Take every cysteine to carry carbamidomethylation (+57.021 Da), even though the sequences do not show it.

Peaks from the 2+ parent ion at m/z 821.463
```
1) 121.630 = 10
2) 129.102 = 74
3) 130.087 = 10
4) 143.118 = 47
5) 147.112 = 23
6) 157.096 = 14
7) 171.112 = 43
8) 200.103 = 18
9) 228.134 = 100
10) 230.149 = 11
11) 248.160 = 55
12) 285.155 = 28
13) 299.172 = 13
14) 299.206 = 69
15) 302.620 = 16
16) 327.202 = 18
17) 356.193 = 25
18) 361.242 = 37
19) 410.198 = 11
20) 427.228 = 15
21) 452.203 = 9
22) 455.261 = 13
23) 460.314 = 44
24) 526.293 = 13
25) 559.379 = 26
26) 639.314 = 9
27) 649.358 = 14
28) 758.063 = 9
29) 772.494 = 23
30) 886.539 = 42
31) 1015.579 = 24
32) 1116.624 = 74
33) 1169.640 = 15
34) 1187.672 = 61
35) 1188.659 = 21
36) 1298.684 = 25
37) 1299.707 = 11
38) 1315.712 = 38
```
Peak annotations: 129.10 [y1-H2O]; 130.09 [y1-NH3]; 143.12 [a2]; 147.11 [y1]; 157.10 [internal VG]; 171.11 [b2]; 200.10 [internal QA]; 228.13 [b3]; 230.15 [y2-H2O]; 248.16 [y2]; 285.16 [internal GVQ]; 299.17 [internal VQA]; 299.21 [a4]; 327.20 [b4]; 356.19 [internal GVQA]; 361.24 [y3]; 455.26 [b5]; 460.31 [y4]; 526.29 [b6]; 559.38 [y5]; 649.36 [y13-H2O^2+]; 772.49 [y8]; 886.54 [y9]; 1015.58 [y10]; 1116.62 [y11]; 1169.64 [y12-H2O]; 1187.67 [y12]; 1298.68 [y13-NH3]; 1315.71 [y13]
Possible sequences:
* AVGVQATENGGVVVITK (near certain, 99%)
PTMs: none
Monoisotopic mass: 1640.9097 Da
Intensity explained: 90%
Backbone bonds with an ion: 13 of 16
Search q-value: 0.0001
Protein: Ribosomal eL28/Mak16 domain-containing protein (ASPBRDRAFT_198802, A0A1L9UC31)
Protein's organism: Aspergillus brasiliensis
Neutral mass: 1640.911 Da
Order not fixed by the main ion series: A1-V2, G10-V12

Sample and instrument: Taxonomy: Aspergillus brasiliensis CBS 101740. The proteins had been digested by trypsin. The spectra were recorded on Q Exactive HF.